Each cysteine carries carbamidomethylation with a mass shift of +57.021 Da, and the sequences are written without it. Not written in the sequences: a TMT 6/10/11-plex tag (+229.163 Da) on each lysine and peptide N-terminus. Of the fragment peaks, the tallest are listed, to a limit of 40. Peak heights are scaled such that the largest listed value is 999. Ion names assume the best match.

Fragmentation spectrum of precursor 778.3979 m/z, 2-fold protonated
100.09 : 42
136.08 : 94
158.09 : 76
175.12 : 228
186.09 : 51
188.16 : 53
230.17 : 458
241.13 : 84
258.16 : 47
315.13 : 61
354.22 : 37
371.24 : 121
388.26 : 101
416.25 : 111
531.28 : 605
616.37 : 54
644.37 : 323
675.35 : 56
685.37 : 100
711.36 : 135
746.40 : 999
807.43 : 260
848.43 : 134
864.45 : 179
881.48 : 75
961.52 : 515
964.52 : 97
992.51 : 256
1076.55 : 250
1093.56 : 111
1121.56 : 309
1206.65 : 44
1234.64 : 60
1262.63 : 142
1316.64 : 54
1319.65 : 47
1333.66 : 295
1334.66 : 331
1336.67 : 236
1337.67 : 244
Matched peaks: y(1) at 175.12 | b(1) at 416.25 | b(2) at 531.28 | b(3) at 644.37 | b(4) at 807.43 | b(5) at 864.45 | b(6) at 992.51 | b(7) at 1121.56 | b(8) at 1234.64 | y(1)-17 at 158.09 | y(2)-64 at 258.16 | y(3)-64 at 371.24 | y(6)-64 at 685.37 | y(7)-64 at 848.43 | y(8)-64 at 961.52 | y(9)-64 at 1076.55 | a(1) at 388.26 | a(3) at 616.37 | a(6) at 964.52 | a(7) at 1093.56 | a(8) at 1206.65 | prec-64(2+) at 746.40 | internal GQE at 315.13 | Imm-Y at 136.08 | cleaved tag at 230.17
Best hit: WDLYGQELM[Oxidation]R
Assignment confidence: 0.99
Modified residues: oxidation on M9
Monoisotopic mass: 1554.7704 Da
Species: Desulfitobacterium hafniense
Observed mass: 1554.781 Da

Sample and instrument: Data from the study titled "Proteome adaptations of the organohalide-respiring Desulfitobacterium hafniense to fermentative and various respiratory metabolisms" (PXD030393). In terms of species, the sample is from Desulfitobacterium hafniense DCB-2. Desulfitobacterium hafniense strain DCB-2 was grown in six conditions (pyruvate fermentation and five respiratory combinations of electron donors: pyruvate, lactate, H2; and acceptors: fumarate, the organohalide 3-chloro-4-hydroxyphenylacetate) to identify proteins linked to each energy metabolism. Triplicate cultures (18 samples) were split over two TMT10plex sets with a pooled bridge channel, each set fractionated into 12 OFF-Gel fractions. Recorded for this sample: strain: DCB-2; material: cells; extract: OFF-Gel peptide fraction; fraction: 01. The protease used was trypsin. The fragmentation method was HCD, and the measurements were made on Orbitrap Fusion Lumos.